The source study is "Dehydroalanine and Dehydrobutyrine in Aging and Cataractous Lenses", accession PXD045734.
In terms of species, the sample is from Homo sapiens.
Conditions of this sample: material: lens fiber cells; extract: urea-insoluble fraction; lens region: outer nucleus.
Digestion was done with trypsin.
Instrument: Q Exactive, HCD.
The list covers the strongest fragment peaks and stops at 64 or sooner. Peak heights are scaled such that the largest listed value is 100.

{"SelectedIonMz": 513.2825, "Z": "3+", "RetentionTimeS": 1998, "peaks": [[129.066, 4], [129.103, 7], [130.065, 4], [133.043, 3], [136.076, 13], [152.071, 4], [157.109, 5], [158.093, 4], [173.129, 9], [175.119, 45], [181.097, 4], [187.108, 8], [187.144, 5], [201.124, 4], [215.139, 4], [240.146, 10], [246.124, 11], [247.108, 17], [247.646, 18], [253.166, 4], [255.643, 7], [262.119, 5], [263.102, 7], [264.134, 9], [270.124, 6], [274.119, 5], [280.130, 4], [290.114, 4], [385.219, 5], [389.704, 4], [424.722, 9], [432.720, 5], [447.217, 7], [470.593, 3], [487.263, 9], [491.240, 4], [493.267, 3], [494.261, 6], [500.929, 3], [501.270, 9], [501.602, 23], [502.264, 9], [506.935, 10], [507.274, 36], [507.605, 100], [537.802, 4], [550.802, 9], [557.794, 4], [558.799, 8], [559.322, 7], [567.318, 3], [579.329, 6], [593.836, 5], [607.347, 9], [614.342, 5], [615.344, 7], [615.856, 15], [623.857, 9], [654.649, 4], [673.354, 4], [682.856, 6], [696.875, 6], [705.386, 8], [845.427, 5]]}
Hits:
1. QYLLRP(ox)QEYRR	65%
Observed mass: 1536.826 Da
Peak identities: 136.076 immonium Y, 157.109 y1-H2O, 158.093 y1-NH3, 175.119 y1, 247.646 y3²⁺, 264.134 a2, 274.119 b2-H2O, 385.219 b6-H2O²⁺, 432.720 y6²⁺, 470.593 y10³⁺, 501.270 b4-NH3, 502.264 y7-NH3²⁺, 507.274 prec-H2O³⁺, 507.605 prec-NH3³⁺, 558.799 y8-NH3²⁺, 567.318 y8²⁺, 615.344 y9-NH3²⁺, 623.857 y9²⁺, 673.354 b10-H2O²⁺, 696.875 y10-NH3²⁺, 705.386 y10²⁺